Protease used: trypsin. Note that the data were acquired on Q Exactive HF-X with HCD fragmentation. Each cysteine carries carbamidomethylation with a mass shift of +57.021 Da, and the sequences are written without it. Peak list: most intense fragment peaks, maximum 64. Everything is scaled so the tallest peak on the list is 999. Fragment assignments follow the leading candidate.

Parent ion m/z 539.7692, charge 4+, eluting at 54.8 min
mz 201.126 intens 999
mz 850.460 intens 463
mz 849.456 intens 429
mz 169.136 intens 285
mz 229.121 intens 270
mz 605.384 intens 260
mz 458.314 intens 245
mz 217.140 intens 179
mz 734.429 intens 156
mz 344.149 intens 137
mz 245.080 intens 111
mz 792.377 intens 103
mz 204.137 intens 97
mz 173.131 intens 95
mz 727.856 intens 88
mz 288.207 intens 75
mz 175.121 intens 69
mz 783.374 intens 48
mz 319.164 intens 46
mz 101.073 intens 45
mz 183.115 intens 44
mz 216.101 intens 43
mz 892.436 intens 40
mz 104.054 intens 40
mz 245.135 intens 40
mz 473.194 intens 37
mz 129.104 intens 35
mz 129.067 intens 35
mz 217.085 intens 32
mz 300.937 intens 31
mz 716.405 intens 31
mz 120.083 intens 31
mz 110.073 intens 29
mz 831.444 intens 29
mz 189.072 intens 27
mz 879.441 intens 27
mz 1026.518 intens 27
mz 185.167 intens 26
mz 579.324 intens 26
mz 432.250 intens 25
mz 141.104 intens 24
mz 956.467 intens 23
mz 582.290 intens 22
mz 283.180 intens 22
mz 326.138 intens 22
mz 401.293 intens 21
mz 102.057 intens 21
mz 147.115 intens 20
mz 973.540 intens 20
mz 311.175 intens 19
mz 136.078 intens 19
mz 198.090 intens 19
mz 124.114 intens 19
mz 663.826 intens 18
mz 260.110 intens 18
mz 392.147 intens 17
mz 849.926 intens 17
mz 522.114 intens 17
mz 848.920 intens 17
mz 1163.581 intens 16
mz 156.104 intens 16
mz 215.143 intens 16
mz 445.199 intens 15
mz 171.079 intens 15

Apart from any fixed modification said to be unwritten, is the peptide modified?
Modifications to report: none.

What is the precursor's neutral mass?
2155.048 Da, found by subtracting 1.00728 from the m/z and multiplying the difference by 4.

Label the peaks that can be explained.
147.115	y1
204.137	y2
319.164	y3
432.250	y4
579.324	y5
879.441	y7
1026.518	y8
1163.581	y9
582.290	y9++
663.826	y10++
727.856	y12++
792.377	y13++
848.920	y14++
892.436	y15++
956.467	y17++
245.135	b2
129.104	y1-H2O
783.374	y13-H2O++
217.140	a2
102.057	Imm-E
104.054	Imm-M
110.073	Imm-H
120.083	Imm-F
136.078	Imm-Y

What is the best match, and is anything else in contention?
#1 LMGASIEGAYHFYHFIDGK, 0.99
Probably co-isolated: DLDEFGIIR (2+, m/z 539.29): y1 175.121, b2 229.121, y2 288.207, b3 344.149, y3 401.293, y4 458.314, b4 473.194, y5 605.384, y6 734.429, y7 849.456